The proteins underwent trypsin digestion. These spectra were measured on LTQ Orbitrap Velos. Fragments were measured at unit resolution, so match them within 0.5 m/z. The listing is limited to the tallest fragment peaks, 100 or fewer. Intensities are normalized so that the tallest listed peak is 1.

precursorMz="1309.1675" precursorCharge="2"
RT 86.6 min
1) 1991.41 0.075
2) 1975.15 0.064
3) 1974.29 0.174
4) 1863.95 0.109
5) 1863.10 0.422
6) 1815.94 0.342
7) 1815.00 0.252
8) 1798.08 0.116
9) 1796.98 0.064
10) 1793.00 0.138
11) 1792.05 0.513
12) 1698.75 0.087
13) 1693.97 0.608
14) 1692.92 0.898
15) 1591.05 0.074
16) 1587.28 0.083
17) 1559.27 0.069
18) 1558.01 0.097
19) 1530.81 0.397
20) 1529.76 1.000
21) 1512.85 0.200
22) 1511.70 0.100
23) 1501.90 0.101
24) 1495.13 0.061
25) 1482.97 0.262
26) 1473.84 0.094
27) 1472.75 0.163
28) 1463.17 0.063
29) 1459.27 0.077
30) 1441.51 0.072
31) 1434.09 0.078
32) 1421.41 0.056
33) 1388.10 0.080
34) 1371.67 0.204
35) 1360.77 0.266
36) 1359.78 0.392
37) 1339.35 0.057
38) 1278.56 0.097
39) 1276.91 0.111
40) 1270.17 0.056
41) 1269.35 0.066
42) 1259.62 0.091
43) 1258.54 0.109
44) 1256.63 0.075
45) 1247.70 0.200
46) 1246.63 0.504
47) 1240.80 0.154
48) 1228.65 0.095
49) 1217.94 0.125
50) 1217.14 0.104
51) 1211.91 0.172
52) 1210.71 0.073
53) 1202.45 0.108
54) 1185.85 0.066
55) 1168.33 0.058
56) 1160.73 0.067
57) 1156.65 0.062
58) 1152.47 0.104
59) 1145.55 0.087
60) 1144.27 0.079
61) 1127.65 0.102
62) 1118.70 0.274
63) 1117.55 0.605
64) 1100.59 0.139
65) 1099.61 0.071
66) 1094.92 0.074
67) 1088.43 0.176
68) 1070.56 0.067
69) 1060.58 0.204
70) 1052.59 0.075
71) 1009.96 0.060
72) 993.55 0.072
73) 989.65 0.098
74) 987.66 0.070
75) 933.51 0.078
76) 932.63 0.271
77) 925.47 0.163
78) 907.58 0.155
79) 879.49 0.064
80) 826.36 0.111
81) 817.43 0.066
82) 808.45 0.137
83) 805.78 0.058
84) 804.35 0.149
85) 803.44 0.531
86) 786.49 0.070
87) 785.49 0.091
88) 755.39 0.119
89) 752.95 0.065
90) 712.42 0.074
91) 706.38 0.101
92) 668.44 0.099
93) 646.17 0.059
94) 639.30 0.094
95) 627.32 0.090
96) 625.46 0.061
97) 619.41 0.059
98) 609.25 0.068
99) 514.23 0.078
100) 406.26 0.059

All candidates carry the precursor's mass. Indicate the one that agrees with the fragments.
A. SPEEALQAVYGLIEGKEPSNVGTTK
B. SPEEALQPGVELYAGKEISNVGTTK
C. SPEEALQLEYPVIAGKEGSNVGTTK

The peptide is SPEEALQAVYGLIEGKEPSNVGTTK (A). Count the b and y ions that match: 31 for A, 14 for B and 15 for C.

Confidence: 0.99
Labelled peaks: y4 at 406.26 | b5 at 514.23 | b6-H2O at 609.25 | y6 at 619.41 | b6 at 627.32 | y7 at 706.38 | b7 at 755.39 | y8-H2O at 785.49 | y8 at 803.44 | y8 isotope at 804.35 | b8-H2O at 808.45 | b8 at 826.36 | b9-H2O at 907.58 | b9 at 925.47 | y9 at 932.63 | y9 isotope at 933.51 | y20^2+ at 1052.59 | y10 at 1060.58 | b10-H2O at 1070.56 | b10 at 1088.43 | y11-H2O at 1099.61 | y11-NH3 at 1100.59 | y11 at 1117.55 | y11 isotope at 1118.70 | b11-H2O at 1127.65 | b11 at 1145.55 | y23^2+ at 1217.14 | y12-H2O at 1228.65 | y12 at 1246.63 | y12 isotope at 1247.70 | b12 at 1258.54 | b12 isotope at 1259.62 | y13 at 1359.78 | y13 isotope at 1360.77 | b13 at 1371.67 | y14 at 1472.75 | y14 isotope at 1473.84 | y15-NH3 at 1512.85 | y15 at 1529.76 | y15 isotope at 1530.81 | b15 at 1558.01 | y16 at 1692.92 | y16 isotope at 1693.97 | y17 at 1792.05 | y17 isotope at 1793.00 | b17-H2O at 1796.98 | b17 at 1815.00 | b17 isotope at 1815.94 | y18 at 1863.10 | y18 isotope at 1863.95